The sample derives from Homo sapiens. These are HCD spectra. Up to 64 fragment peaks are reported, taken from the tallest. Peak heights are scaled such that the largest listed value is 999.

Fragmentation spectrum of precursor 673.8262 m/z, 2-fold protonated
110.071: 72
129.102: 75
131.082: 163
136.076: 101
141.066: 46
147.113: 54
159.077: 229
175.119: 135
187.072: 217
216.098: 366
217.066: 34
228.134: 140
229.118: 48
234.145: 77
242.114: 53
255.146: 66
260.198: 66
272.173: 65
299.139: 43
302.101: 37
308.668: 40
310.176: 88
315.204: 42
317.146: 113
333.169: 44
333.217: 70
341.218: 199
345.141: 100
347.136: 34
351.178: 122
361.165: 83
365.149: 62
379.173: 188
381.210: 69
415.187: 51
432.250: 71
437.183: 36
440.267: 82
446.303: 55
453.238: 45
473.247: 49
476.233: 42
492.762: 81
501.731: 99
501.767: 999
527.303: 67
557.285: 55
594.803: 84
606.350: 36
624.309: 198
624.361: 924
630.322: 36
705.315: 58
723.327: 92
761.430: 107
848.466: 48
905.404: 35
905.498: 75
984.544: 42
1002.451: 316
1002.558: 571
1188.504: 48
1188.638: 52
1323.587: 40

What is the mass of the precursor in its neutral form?
1345.638 Da. Working: subtract the proton mass 1.00728 from the m/z, then multiply by 2.

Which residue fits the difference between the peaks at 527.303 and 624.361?
Measured gap 97.058 versus residue mass 97.053: a match to proline (P).

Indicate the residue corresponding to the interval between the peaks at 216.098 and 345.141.
gap=129.043; residue=glutamate (E); residue mass=129.043

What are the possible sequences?
SAGEPGSHPSPAPR (99%)

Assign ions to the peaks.
imm H = 110.071; a2+ = 131.082; b2-H2O+ = 141.066; b2+ = 159.077; y1+ = 175.119; b3+ = 216.098; internal PGS = 242.114; y2-NH3+ = 255.146; y2+ = 272.173; a4+ = 317.146; b4+ = 345.141; internal PGSH = 379.173; y7++ = 381.210; y4+ = 440.267; y9++ = 453.238; internal PGSHP = 476.233; y10-H2O++ = 492.762; y10++ = 501.767; y5+ = 527.303; y11-H2O++ = 557.285; y12++ = 594.803; y6-H2O+ = 606.350; y6+ = 624.361; y13++ = 630.322; b8-H2O+ = 705.315; b8+ = 723.327

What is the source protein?
FERM, ARHGEF and pleckstrin domain-containing protein 1 (FARP1, Q9Y4F1), residues 418 to 431.

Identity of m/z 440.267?
Ion y4+ is the peak at m/z 440.267: the last 4 residues (PAPR), charge 1+.

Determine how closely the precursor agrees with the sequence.
We calculate m/z 673.8260, so the error is +0.3 ppm.

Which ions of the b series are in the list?
b2, b3, b4 and b8.